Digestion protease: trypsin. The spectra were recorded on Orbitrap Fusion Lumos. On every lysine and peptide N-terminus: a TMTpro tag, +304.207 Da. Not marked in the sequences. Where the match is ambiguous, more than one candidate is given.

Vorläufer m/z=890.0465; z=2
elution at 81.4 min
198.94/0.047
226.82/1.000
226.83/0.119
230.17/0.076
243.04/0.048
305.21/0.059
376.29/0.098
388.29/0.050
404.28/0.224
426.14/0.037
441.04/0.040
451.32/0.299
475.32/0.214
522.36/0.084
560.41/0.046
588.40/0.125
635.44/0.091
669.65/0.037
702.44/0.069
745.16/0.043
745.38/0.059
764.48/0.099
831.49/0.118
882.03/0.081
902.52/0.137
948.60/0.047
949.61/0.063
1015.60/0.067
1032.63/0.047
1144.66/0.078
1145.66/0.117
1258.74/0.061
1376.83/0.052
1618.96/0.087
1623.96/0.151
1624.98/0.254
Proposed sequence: VAINEAIELAK [0.99]
Modifications: only the fixed ones; Molecular formula: C68[13C]14H141N15[15N]4O23; Theoretical neutral mass: 1778.0799 Da; Matched intensity: 43%; Observed mass: 1778.078 Da; Residues the ladder does not order: none
Annotated peaks: 305.21 whole tag; 376.29 a1; 404.28 b1; 451.32 y1; 475.32 b2; 522.36 y2; 560.41 a3; 588.40 b3; 635.44 y3; 702.44 b4; 764.48 y4; 831.49 b5; 902.52 b6; 948.60 y6; 1015.60 b7; 1144.66 b8